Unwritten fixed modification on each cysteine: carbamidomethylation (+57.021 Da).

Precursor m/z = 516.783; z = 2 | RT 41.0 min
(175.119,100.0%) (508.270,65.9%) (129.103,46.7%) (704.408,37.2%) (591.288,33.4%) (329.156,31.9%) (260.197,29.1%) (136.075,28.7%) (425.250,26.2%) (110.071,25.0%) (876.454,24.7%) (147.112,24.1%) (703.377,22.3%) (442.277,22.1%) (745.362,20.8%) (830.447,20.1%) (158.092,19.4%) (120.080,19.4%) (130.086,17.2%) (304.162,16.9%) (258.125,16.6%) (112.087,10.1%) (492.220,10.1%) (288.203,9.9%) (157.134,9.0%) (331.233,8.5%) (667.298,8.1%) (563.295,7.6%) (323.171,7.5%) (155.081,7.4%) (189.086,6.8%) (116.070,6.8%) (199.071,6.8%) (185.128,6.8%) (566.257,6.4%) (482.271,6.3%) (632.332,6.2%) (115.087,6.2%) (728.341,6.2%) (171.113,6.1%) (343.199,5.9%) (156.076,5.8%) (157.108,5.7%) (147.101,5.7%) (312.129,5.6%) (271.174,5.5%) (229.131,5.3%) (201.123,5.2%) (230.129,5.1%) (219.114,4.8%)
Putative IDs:
  RGDYVPGLR, probability 99%
Theoretical neutral mass: 1031.5512 Da; Matched intensity: 57%; Backbone bonds with an ion: 6 of 8; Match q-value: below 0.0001; Measured neutral mass: 1031.551 Da
Peaks accounted for: imm(R-NH3) = 112.09, imm(Y) = 136.08, internal PG = 155.08, y1-H2O+ = 157.11, y1-NH3+ = 158.09, internal GL = 171.11, y1+ = 175.12, y5++ = 271.17, y2+ = 288.20, b3-NH3+ = 312.13, b3+ = 329.16, y4-NH3+ = 425.25, y4+ = 442.28, b4+ = 492.22, precursor-NH3++ = 508.27, a5+ = 563.30, b5+ = 591.29, y6+ = 704.41, b7-NH3+ = 728.34, b7+ = 745.36, y8+ = 876.45

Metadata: The specimen is from Solanum lycopersicum. Experimental condition: strain: Micro-Tom; material: stamens from 10 mm floral buds. Digestion protease: trypsin. Spectra were acquired on Q Exactive.